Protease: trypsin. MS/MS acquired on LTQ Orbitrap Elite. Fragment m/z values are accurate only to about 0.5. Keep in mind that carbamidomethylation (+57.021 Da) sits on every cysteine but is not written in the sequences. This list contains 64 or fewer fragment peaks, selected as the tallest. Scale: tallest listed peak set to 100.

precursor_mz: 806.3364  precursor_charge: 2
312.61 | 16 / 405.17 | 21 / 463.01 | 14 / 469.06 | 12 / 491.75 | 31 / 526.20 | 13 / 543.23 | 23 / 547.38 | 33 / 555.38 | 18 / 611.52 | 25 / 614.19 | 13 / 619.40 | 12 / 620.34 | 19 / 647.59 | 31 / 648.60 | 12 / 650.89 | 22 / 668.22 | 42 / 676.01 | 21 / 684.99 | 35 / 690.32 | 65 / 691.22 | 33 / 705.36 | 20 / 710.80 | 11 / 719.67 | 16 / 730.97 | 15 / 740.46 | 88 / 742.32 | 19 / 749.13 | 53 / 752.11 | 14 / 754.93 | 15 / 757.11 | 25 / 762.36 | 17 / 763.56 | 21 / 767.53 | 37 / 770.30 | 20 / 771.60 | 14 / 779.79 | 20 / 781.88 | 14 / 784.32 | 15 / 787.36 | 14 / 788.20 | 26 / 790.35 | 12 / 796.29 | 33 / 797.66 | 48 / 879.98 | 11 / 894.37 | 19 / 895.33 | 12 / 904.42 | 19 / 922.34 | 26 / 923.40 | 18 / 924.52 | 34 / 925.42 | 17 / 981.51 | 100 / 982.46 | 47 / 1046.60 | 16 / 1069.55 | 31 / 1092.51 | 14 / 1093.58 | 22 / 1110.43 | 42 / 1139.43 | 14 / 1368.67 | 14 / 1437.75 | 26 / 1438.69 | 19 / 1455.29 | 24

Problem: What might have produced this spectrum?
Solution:
1. DQEEEGPHFCAHR, 99%

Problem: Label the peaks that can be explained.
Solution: 543.23 = y4 | 690.32 = y5 | 924.52 = y7 | 463.01 = y7^2 | 981.51 = y8 | 1110.43 = y9 | 620.34 = y10^2 | 1368.67 = y11 | 684.99 = y11^2 | 749.13 = y12^2 | 922.34 = b8 | 1069.55 = b9 | 650.89 = b11^2 | 1437.75 = b12 | 1092.51 = y9-H2O | 1093.58 = y9-NH3 | 614.19 = b5-NH3 | 904.42 = b8-H2O | 797.66 = parent-H2O^2 | 691.22 = y5 iso1 | 923.40 = b8 iso1 | 925.42 = y7 iso1 | 982.46 = y8 iso1 | 1438.69 = b12 iso1

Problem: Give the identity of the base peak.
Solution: The ion y8 accounts for m/z 981.51: the last 8 residues (GPHFCAHR), charge 1+.

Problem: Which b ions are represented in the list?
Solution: b8, b9, b11 and b12.

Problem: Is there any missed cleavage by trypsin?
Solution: No site was missed.

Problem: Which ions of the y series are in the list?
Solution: y4, y5, y7, y8, y9, y10, y11 and y12.